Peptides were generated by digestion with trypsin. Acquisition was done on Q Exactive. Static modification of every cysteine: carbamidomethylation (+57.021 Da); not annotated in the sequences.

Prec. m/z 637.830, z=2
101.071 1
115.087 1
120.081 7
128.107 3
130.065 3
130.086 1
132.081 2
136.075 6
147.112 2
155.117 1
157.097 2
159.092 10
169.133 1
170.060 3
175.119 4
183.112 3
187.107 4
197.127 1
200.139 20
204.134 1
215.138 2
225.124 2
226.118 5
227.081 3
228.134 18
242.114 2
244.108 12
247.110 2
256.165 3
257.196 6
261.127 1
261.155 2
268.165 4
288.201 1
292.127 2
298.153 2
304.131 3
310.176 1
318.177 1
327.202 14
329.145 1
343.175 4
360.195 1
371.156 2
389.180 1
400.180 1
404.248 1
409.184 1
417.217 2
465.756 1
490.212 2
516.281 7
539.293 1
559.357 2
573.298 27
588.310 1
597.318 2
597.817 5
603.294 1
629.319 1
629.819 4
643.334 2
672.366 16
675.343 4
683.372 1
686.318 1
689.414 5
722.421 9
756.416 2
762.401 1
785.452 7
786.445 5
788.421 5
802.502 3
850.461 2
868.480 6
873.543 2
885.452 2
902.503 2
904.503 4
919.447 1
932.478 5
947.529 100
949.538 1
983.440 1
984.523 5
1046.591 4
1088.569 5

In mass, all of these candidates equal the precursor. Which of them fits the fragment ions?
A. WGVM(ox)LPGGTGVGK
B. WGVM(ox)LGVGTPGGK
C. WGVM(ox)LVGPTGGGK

Select C (WGVM(ox)LVGPTGGGK). b and y ion matches: 11 for A, 12 for B and 14 for C.

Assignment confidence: very high
Peak annotations:
mz,ion
130.086,y1-17
147.112,y1
159.092,imm. W
187.107,y2-17
204.134,y2
244.108,b2
261.155,y3
304.131,internal GVM(ox)
318.177,y4
343.175,b3
360.195,internal VM(ox)L
417.217,internal GVM(ox)L
490.212,b4
516.281,y6
539.293,b5-64
573.298,y7
603.294,b5
629.319,prec-17^2
672.366,y8
785.452,y9
868.480,y10-64
932.478,y10
1088.569,y12
Likely also present: NLVPQYATVIR/2 at m/z 637.37, with y1 175.119, b2 228.134, y2 288.201, b3 327.202, y5 559.357, y6 722.421, y8 947.529, y9 1046.591